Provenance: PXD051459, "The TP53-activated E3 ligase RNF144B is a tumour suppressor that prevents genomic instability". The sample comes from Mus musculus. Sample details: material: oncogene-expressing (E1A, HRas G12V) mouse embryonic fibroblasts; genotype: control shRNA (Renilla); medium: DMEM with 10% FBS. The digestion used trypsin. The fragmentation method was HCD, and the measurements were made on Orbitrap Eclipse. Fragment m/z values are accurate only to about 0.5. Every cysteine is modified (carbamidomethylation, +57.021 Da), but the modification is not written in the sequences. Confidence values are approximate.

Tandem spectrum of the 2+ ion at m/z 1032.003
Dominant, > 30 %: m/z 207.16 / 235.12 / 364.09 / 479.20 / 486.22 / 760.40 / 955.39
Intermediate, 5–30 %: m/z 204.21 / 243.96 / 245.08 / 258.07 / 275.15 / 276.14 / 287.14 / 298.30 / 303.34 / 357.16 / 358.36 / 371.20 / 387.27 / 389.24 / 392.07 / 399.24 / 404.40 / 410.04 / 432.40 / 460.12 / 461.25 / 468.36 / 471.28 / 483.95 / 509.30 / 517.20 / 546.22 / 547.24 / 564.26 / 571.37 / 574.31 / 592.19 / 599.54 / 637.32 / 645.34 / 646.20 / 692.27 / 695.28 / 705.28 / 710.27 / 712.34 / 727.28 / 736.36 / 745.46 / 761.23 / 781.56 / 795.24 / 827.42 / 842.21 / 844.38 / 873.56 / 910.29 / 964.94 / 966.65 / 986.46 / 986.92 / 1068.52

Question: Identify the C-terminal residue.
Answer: Lysine, written K.

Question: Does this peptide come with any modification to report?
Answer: No.

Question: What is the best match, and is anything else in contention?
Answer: {"SFEDIPLCDILDQIQEK": "99%"}

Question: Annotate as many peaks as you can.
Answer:
276.14,y2
517.20,y4
645.34,y5
760.40,y6
873.56,y7
986.46,y8
736.36,y12 2+
235.12,b2
364.09,b3
479.20,b4
592.19,b5
461.25,b4-H2O
574.31,b5-H2O
207.16,a2
564.26,a5
646.20,y5 iso1
761.23,y6 iso1

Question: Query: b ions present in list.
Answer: b2, b3, b4 and b5.

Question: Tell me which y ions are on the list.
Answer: y2, y4, y5, y6, y7, y8 and y12.

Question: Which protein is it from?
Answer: Myb-binding protein 1A (Mybbp1a, Q7TPV4), residues 100 to 116.